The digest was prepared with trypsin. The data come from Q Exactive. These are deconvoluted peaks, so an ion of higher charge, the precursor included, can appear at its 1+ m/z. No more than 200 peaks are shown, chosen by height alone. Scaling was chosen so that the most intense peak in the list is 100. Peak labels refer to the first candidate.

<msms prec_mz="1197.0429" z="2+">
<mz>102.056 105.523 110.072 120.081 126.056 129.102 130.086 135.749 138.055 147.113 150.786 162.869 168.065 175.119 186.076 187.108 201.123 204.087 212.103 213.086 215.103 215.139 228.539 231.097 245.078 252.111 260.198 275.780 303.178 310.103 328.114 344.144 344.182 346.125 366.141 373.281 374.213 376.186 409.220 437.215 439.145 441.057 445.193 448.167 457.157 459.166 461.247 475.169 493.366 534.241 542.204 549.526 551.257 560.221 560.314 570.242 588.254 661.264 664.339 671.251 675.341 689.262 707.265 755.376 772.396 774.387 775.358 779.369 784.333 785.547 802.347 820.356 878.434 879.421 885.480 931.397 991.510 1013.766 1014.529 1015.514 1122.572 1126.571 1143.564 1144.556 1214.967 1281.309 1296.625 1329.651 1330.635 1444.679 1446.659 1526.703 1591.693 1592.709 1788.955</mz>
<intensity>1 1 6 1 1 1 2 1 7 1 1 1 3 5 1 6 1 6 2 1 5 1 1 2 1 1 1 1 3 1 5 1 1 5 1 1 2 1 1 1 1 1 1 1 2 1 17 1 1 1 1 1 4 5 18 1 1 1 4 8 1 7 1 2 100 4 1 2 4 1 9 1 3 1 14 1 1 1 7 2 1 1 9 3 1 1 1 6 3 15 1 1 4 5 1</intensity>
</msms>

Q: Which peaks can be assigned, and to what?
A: y1 175.119, y2 303.178, y3 374.213, y4 461.247, y5 560.314, y6 675.341, y7 772.396, y8 885.480, y9 1014.529, y10 1143.564, y11 1329.651, y12 1444.679, b2 215.103, b3 344.144, b4 459.166, b5 560.221, b6 689.262, b7 802.347, y7-NH3 755.376, b5-H2O 542.204, b6-H2O 671.251, b7-H2O 784.333, b8-H2O 931.397, a2 187.108, a6 661.264, int. PD 213.086, int. TE 231.097, int. ED 245.078, int. EDT-H2O 328.114, int. TEL 344.182, int. EDT 346.125, int. LFD 376.186, int. VEDT 445.193, int. EDTE 475.169, Imm-E 102.056, Imm-F 120.081

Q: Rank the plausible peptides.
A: DVEDTELFDWEEIPDVSAQR
Posterior probability: 99%
Alternative assignments: none close

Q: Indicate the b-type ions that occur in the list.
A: b2, b3, b4, b5, b6 and b7.

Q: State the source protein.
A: Elongation factor 1 gamma, putative (Tb11.01.4750, Q382L7), residues 488 to 507 (other genes whose proteins hold it: 1).

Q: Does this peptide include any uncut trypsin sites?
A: No missed cleavages.

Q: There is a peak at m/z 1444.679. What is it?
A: The ion y12 gives the peak at m/z 1444.679; it corresponds to the last 12 residues (DWEEIPDVSAQR), charge 1+.